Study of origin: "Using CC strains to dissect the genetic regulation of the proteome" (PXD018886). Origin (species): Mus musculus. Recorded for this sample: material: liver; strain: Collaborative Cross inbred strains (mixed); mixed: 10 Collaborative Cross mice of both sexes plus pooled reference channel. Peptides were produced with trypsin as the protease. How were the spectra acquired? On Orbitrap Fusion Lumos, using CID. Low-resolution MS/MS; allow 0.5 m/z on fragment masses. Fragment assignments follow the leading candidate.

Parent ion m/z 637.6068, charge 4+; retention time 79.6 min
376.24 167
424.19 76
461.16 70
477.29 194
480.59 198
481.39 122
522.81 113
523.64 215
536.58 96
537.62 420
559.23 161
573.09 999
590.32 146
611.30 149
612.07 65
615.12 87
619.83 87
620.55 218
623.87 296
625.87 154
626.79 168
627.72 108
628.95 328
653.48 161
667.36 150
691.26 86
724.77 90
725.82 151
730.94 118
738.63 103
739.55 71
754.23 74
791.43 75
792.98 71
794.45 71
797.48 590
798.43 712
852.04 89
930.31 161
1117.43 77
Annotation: y1 = 376.24 | y2 = 477.29 | y3 = 590.32 | y10²⁺ = 738.63 | y12²⁺ = 852.04 | b4²⁺ = 480.59 | b11²⁺ = 930.31
Top candidate: [TMT6plex]-K[TMT6plex]EENLAEWYSQVITK[TMT6plex], carrying a sodium ion in place of a proton (+21.982 Da) at an undetermined site (prob. 90%)
Species: Mus musculus
Precursor neutral mass: 2546.398 Da